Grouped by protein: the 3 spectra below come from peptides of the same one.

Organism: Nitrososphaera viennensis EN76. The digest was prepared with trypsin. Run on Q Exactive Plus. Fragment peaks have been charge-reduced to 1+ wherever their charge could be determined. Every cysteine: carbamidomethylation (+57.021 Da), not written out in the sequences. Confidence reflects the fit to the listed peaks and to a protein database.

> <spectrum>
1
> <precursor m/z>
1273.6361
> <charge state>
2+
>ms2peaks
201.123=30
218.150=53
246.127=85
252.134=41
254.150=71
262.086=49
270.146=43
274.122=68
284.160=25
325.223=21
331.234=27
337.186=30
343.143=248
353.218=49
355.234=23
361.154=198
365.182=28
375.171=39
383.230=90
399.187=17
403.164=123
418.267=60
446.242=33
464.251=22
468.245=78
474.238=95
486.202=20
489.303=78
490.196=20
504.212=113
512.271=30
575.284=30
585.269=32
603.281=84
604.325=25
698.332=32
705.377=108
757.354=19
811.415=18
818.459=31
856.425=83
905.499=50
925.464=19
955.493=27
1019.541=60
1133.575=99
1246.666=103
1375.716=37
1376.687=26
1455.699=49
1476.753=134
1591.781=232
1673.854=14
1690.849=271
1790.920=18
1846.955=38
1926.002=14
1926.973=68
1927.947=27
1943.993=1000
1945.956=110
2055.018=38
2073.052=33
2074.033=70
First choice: VTCIEPGVVDTELNNSITDASLAK
How sure: 99%
Next best: n/a
Fragment matches: 201.12 -> b(2), 218.15 -> y(2), 246.13 -> int CI-CO, 254.15 -> int PGV, 262.09 -> int TC, 274.12 -> int CI, 331.23 -> y(3), 343.14 -> b(3)-H2O, 353.22 -> int PGVV, 361.15 -> b(3), 375.17 -> int TCI, 403.16 -> int CIE, 418.27 -> y(4), 446.24 -> a(4), 468.25 -> int PGVVD, 474.24 -> b(4), 489.30 -> y(5), 504.21 -> int TCIE, 575.28 -> a(5), 585.27 -> b(5)-H2O, 603.28 -> b(5), 604.33 -> y(6), 705.38 -> y(7), 757.35 -> b(7), 818.46 -> y(8), 856.43 -> b(8), 905.50 -> y(9), 955.49 -> b(9), 1019.54 -> y(10), 1133.58 -> y(11), 1246.67 -> y(12), 1375.72 -> y(13), 1476.75 -> y(14), 1591.78 -> y(15), 1690.85 -> y(16), 1846.96 -> y(18), 1926.97 -> y(19)-NH3, 1943.99 -> y(19), 2055.02 -> y(20)-H2O, 2073.05 -> y(20)

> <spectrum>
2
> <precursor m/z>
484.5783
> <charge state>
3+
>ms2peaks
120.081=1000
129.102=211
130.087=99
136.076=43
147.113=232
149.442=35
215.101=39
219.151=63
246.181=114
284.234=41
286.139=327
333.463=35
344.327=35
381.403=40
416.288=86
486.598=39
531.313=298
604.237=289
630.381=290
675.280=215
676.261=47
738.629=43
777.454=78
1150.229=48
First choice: KAECDAFVDAVVK
How sure: 99%
Next best: n/a
Fragment matches: 120.08 -> imm F, 129.10 -> y(1)-H2O, 130.09 -> y(1)-NH3, 147.11 -> y(1), 215.10 -> int VD, 246.18 -> y(2), 286.14 -> int VDA, 416.29 -> y(4), 531.31 -> y(5), 604.24 -> b(5), 630.38 -> y(6), 675.28 -> b(6), 777.45 -> y(7)

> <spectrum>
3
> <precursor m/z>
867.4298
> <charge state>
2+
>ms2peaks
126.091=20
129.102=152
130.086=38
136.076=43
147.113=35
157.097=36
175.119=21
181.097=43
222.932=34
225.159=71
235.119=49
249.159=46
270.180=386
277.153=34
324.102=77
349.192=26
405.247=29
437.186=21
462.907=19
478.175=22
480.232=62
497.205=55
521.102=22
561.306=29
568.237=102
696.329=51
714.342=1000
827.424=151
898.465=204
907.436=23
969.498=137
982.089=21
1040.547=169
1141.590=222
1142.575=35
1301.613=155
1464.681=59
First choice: GVIYCTAAAIPHMMAK
How sure: 99%
Next best: n/a
Fragment matches: 129.10 -> a(2), 130.09 -> y(1)-NH3, 136.08 -> imm Y, 147.11 -> y(1), 157.10 -> b(2), 235.12 -> int PH, 249.16 -> int IY-CO, 270.18 -> b(3), 277.15 -> int IY, 324.10 -> int YC, 349.19 -> y(3), 437.19 -> int IYC, 480.23 -> y(4), 568.24 -> int PHMMA, 714.34 -> y(6), 827.42 -> y(7), 898.47 -> y(8), 907.44 -> b(9), 969.50 -> y(9), 1040.55 -> y(10), 1141.59 -> y(11), 1301.61 -> y(12), 1464.68 -> y(13)

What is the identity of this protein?
Putative oxidoreductase, short chain dehydrogenase/reductase family (NVIE_018500, A0A060HKU4).

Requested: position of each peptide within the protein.
KAECDAFVDAVVK (67-79), GVIYCTAAAIPHMMAK (117-132), VTCIEPGVVDTELNNSITDASLAK (181-204).

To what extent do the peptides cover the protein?
Coverage 21% (53/248 residues).